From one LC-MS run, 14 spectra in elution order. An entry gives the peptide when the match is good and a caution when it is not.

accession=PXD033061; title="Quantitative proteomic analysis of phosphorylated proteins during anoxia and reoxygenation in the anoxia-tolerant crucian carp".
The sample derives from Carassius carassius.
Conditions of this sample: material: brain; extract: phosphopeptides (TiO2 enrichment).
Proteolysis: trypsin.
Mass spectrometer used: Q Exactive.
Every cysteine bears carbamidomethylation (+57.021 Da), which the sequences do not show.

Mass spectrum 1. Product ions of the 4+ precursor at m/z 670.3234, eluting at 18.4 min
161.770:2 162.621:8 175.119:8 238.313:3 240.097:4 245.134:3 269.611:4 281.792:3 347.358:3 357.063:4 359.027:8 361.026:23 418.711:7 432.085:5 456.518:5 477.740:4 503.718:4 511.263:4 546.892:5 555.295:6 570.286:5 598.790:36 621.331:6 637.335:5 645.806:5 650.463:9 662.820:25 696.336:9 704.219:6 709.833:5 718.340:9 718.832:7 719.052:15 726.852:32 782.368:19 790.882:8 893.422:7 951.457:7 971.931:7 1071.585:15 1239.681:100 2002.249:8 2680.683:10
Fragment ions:
175.119  y1
555.295  y5
477.740  y9^2+
570.286  y11^2+
598.790  y12^2+
662.820  y13^2+
726.852  y14^2+
790.882  y15^2+
511.263  b4
696.336  b6
951.457  b9
718.340  y14-NH3^2+
782.368  y15-NH3^2+
Call: RPEQQGPTGFQQQGGQGEGRPPADR - 90%

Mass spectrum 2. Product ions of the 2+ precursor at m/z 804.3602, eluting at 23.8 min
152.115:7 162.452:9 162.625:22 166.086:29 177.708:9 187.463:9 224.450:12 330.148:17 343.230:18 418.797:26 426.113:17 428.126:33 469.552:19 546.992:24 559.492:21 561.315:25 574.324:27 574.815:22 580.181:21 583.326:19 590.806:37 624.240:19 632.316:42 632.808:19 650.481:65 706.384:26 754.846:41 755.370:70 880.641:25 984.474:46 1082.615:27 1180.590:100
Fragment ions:
343.230  y3
984.474  y9
1180.590  y11
590.806  y11^2+
428.126  b3
624.240  b5
1082.615  y11-H3PO4
632.316  y12-H3PO4^2+
330.148  b3-H3PO4
755.370  prec-H3PO4^2+
Call: VM[Oxidation]T[Phospho]PVTSGKTS[Phospho]PVK - 55%; alternatively VM[Oxidation]T[Phospho]PVTSGKT[Phospho]SPVK - 15%; alternatively VM[Oxidation]T[Phospho]PVTS[Phospho]GKTSPVK - 15%

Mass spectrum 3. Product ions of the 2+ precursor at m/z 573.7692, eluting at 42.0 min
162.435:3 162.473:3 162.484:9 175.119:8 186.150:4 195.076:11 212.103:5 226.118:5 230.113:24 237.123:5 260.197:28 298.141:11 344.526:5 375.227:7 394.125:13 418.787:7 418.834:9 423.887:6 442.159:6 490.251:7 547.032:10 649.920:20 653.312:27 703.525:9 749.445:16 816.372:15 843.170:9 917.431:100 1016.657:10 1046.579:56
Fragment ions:
260.197  y2
375.227  y3
490.251  y4
653.312  y5
816.372  y6
917.431  y7
230.113  b2
212.103  b2-H2O
394.125  internal YDD
442.159  internal YYD
Call: TQTYYDDLK - 99%

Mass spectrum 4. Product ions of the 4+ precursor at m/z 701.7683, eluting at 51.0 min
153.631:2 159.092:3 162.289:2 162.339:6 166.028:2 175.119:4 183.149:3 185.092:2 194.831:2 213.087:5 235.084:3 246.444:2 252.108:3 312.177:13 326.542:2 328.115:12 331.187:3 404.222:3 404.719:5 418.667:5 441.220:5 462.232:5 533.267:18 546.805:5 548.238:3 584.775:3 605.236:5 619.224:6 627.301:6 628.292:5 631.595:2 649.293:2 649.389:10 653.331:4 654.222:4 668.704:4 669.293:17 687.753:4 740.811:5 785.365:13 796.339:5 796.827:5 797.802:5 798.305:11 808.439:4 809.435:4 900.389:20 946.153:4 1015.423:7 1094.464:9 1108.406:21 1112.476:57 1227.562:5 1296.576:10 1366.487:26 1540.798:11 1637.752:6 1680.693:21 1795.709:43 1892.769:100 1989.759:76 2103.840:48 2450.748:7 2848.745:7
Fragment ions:
175.119  y1
312.177  y2
441.220  y3
627.301  y4
785.365  y6
900.389  y7
1015.423  y8
1112.476  y9
252.108  b2
1094.464  y9-H2O
235.084  b2-NH3
1108.406  b9-H3PO4
619.224  b10-H3PO4^2+
1366.487  b11-H3PO4
797.802  b13-H3PO4^2+
328.115  internal DPD
159.092  imm. W
Call: NHQHEYDS[Phospho]DEELDPDDGTWEHR - 99%

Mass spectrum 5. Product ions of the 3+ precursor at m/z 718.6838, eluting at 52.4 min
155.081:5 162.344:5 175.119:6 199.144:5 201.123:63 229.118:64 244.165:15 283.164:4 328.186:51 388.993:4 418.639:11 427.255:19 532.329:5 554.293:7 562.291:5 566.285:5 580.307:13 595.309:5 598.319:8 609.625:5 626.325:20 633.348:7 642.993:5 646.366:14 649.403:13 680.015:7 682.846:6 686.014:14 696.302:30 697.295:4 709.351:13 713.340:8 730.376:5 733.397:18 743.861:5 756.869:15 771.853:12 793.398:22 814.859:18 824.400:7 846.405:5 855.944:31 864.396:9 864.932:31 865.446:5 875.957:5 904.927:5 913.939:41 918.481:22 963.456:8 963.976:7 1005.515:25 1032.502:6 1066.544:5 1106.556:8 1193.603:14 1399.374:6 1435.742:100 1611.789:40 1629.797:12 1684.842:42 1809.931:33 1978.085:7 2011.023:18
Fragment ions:
244.165  y2
696.302  y6
824.400  y7
814.859  y14^2+
864.396  y15^2+
913.939  y16^2+
609.625  y16^3+
963.456  y17^2+
229.118  b2
328.186  b3
427.255  b4
1193.603  b11
598.319  y6-H3PO4
1629.797  y15-H3PO4
864.932  y16-H3PO4^2+
904.927  y16-H2O^2+
918.481  b8-H2O
201.123  a2
686.014  prec-H3PO4^3+
199.144  internal VV
Call: DLVVVSHWEAGHKPSTS[Phospho]PK - 70%; alternatively DLVVVSHWEAGHKPS[Phospho]TSPK - 10%; alternatively DLVVVSHWEAGHKPST[Phospho]SPK - 10%

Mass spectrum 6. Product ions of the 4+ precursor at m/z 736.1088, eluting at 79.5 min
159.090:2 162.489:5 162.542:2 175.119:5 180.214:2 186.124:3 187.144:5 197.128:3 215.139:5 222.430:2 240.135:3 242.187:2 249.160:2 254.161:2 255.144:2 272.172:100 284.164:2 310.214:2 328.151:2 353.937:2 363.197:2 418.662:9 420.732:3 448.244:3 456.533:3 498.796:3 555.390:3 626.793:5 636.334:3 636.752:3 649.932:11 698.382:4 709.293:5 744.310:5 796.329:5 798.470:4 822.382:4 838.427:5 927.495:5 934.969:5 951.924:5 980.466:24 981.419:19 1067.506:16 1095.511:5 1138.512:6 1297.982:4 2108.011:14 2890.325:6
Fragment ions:
175.119  y1
272.172  y2
980.466  y8
1067.506  y9
1138.512  y10
626.793  y11^2+
822.382  y14^2+
215.139  b2
555.390  b5
798.470  b7
254.161  y2-H2O
255.144  y2-NH3
197.128  b2-H2O
310.214  b3-H2O
448.244  b8-NH3^2+
187.144  a2
242.187  internal LK
Call: ITLKVENNQGNSDYINASPIMDHDPR - 90%

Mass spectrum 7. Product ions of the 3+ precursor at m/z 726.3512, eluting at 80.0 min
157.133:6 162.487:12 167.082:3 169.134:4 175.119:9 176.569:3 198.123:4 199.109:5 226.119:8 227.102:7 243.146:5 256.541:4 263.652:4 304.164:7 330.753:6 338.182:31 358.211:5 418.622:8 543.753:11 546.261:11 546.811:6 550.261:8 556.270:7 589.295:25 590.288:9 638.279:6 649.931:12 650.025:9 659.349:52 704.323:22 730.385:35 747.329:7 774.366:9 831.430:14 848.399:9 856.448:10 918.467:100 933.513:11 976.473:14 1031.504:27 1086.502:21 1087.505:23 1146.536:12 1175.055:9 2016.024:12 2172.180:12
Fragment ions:
175.119  y1
304.164  y2
546.261  y4
659.349  y5
730.385  y6
831.430  y7
918.467  y8
1146.536  y10
243.146  b2
1031.504  b9
226.119  b2-NH3
933.513  b9-H3PO4
556.270  b10-NH3^2+
199.109  internal PT
Call: NKPVS[Phospho]PTINPMSTALQNER - 65%; alternatively NKPVSPT[Phospho]INPMSTALQNER - 35%

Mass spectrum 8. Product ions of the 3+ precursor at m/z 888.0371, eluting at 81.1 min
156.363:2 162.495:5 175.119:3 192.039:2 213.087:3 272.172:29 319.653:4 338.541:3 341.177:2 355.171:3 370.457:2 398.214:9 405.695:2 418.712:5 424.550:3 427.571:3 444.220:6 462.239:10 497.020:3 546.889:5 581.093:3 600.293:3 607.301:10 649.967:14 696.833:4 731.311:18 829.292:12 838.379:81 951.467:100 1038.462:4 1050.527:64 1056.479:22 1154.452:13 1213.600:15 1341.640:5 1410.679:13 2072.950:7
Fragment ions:
175.119  y1
272.172  y2
829.292  y7
1154.452  y10
444.220  b4
319.653  b6^2+
355.171  b7^2+
838.379  b8
951.467  b9
1050.527  b10
1213.600  b11
607.301  b11^2+
1341.640  b12
398.214  y4-H3PO4
731.311  y7-H3PO4
1056.479  y10-H3PO4
1410.679  b13-H3PO4
213.087  internal PD
Call: ARTDHGAEIVYQS[Phospho]PDISMDGS[Phospho]PR - 98%

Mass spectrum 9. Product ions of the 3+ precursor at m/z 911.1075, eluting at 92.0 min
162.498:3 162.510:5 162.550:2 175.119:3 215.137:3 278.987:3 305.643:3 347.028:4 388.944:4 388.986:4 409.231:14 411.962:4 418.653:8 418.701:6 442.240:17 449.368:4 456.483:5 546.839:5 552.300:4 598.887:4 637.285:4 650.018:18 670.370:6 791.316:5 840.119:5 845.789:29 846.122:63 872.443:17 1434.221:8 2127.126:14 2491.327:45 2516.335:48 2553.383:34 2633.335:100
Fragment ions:
175.119  y1
409.231  y3
791.316  y7
442.240  b4
418.701  b8^2+
Call: ARVDHGAEIVIETLRLS[Phospho]GGTS[Phospho]PHR - 40%; alternatively ARVDHGAEIVIET[Phospho]LRLSGGTS[Phospho]PHR - 15%

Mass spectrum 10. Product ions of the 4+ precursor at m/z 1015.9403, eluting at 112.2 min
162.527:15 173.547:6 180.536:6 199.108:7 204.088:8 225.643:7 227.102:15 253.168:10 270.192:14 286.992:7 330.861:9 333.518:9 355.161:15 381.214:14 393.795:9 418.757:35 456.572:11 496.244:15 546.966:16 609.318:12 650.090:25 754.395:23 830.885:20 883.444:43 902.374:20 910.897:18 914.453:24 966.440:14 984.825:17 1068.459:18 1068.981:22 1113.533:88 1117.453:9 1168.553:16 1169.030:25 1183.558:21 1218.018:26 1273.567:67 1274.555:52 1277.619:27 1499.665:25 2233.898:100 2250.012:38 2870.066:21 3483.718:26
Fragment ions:
381.214  y3
496.244  y4
609.318  y5
914.453  y8
1277.619  y11
2233.898  y19
1117.453  y19^2+
270.192  b2
754.395  b6
883.444  b7
1113.533  b9
1273.567  b10
1499.665  b12
830.885  y15-H3PO4^2+
910.897  y16-H3PO4^2+
1068.459  y19-H3PO4^2+
253.168  b2-NH3
199.108  internal PE-CO
227.102  internal PE
355.161  internal PEQ
Call: LRMPQQETECPEQSLSVECGQES[Phospho]PEHSFALDFSK - 90%

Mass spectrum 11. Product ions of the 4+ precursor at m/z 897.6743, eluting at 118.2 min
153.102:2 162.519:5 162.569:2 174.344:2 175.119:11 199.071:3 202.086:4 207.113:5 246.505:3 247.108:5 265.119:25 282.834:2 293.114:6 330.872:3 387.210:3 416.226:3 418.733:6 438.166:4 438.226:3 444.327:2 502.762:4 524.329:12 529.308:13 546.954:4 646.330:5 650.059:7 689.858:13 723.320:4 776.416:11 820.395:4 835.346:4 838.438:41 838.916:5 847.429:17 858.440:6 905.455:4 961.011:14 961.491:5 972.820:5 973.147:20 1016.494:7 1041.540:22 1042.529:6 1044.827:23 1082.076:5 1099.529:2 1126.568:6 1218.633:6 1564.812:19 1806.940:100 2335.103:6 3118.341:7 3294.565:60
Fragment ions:
175.119  y1
524.329  y4
776.416  y6
1041.540  y8
689.858  y11^2+
1564.812  y13
847.429  y14^2+
1806.940  y15
972.820  y25^3+
1044.827  y27^3+
293.114  b2
838.916  y14-NH3^2+
438.166  b3-H2O
265.119  a2
Call: EYYSEADASHCINQILESVSHIHQHDIVHR - 90%

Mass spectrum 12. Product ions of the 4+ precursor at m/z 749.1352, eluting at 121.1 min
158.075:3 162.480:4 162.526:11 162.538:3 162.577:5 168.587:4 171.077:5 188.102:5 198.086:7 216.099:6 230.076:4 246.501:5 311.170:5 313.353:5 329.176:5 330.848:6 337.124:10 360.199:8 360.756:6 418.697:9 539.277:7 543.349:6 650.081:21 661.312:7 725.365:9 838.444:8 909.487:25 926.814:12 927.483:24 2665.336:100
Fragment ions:
360.199  y3
725.365  y6
838.444  y7
909.487  y8
2665.336  y23
926.814  y24^3+
216.099  b2
329.176  b3
198.086  b2-H2O
311.170  b3-H2O
188.102  a2
Call: NTISEIRPYAFADLQDLHALHLDANR - 60%

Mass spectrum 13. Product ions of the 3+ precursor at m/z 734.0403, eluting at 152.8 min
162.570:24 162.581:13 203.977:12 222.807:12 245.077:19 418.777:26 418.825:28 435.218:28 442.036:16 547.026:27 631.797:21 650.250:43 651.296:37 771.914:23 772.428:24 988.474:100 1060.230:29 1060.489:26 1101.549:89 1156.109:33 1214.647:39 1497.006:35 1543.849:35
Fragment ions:
435.218  y4
651.296  y6
988.474  y9
1101.549  y10
1214.647  y11
771.914  y14^2+
245.077  internal DE
Call: VGSADEVVQTIISHITDSSNK - 90%

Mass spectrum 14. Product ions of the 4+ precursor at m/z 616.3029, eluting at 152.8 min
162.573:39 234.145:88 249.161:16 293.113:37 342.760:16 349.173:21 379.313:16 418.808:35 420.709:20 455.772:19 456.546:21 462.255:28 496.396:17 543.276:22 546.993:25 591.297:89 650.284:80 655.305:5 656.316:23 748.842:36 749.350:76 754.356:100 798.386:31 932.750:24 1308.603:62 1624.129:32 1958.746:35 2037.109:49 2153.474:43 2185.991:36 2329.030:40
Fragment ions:
234.145  y2
349.173  y3
462.255  y4
591.297  y5
754.356  y6
748.842  b13^2+
798.386  b14^2+
Call: TSHMDVLIHFEEGVLYEIDSK - 90%